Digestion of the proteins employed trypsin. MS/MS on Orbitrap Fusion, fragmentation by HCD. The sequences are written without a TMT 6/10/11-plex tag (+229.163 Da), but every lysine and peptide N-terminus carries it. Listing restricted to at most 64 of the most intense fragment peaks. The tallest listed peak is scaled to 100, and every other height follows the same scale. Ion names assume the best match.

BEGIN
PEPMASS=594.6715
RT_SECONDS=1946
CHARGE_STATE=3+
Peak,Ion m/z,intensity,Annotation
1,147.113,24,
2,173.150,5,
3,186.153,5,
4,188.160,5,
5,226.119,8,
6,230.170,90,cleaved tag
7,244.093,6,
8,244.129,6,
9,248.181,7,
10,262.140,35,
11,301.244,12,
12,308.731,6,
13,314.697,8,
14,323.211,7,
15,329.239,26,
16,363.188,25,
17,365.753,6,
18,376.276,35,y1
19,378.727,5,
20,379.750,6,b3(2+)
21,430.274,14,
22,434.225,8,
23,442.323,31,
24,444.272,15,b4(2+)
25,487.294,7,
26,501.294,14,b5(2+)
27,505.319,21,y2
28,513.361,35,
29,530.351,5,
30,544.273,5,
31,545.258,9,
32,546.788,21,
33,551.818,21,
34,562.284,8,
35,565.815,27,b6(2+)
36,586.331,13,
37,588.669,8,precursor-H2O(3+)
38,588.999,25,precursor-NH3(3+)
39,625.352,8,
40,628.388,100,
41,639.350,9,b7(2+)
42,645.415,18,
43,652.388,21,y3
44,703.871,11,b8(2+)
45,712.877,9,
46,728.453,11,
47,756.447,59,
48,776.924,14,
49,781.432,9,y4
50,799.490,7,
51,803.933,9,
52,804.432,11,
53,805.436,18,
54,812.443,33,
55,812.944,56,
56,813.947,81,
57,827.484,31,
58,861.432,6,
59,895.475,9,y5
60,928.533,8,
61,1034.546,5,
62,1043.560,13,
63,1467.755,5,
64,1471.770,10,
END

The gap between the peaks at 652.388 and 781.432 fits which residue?
The match is glutamate (E): gap 129.044, residue mass 129.043.

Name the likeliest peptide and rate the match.
GKNENEFEK
Confidence: near certain, 99%

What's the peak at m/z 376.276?
m/z 376.276: y1, the last residue (K), charge 1+.

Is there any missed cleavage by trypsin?
1 found, after K2.